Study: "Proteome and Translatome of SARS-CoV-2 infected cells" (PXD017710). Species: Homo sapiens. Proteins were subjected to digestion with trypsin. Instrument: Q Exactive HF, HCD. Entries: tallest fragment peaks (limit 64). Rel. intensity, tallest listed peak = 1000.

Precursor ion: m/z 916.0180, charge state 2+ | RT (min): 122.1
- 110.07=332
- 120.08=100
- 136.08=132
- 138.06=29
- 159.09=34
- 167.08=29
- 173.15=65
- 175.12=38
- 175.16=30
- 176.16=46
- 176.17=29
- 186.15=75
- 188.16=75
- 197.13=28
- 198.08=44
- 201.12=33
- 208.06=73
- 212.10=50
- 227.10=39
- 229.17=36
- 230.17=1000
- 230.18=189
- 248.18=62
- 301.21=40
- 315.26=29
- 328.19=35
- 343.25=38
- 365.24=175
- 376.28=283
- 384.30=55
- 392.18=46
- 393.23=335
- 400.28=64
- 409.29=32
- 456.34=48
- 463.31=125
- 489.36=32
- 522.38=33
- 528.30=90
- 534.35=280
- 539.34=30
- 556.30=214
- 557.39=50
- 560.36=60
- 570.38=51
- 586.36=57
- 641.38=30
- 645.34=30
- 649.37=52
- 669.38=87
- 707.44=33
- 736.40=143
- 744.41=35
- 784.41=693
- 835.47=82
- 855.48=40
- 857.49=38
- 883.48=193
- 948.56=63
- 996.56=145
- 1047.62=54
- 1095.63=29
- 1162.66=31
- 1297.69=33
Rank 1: (+229.16)-YYLDVLVSDASK(+229.16) (99%)
Formula: C79[13C]8H137N15[15N]2O25
Calculated mass: 1830.0181 Da
Matched intensity: 67%
Bond coverage: 11 of 11
From protein: tRNA (guanine(10)-N(2))-methyltransferase TRMT11 (TRMT11, Q7Z4G4)
Location: 282-293
Organism: Homo sapiens
Residues whose order the peaks leave open: none
Matched peaks:
ion	m/z
Imm-Y	136.08
whole tag	230.17
LDV internal	328.19
a1	365.24
y1	376.28
YLD internal	392.18
b1	393.23
y2	463.31
a2	528.30
y3	534.35
b2	556.30
a3	641.38
y4	649.37
b3	669.38
y5	736.40
b4	784.41
y6	835.47
a5	855.48
b5	883.48
y7	948.56
b6	996.56
y8	1047.62
b7	1095.63
y9	1162.66
b9	1297.69